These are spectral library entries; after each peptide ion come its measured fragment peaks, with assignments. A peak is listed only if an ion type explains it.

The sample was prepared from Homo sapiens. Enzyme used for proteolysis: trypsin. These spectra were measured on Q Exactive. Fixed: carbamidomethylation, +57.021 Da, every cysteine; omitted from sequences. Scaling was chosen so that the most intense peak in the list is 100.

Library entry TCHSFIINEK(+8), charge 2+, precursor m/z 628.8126
102.055	9	imm(E)
110.071	100	imm(H)
120.081	7	imm(F)
137.117	37	y1-H2O
155.127	36	y1
225.099	20	HS internal
235.108	9	SF internal
244.094	7	NE internal
262.086	10	b2
266.159	23	y2-H2O
284.170	14	y2
298.097	8	CH internal
348.193	9	SFI internal
372.167	8	HSF internal
381.186	12	y3-NH3
398.213	22	y3
399.145	9	b3
485.250	11	HSFI internal
486.177	8	b4
489.269	10	y8-H2O 2+
498.275	12	y8 2+
511.298	14	y4
615.237	8	b5-H2O
633.246	9	b5
746.329	7	b6
771.450	7	y6
858.479	15	y7
P(correct): 99%

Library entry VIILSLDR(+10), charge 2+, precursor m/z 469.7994
72.081	28	imm(V)
86.096	100	imm(L/I)
173.129	2	LS-CO internal
185.128	21	y1
185.165	52	a2
199.181	10	II-CO internal
201.123	2	LS internal
213.160	27	b2
227.176	5	II internal
300.155	1	y2
326.244	3	b3
413.240	2	y3
500.271	14	y4
595.341	1	y5-H2O
613.355	14	y5
726.438	16	y6
P(correct): 99%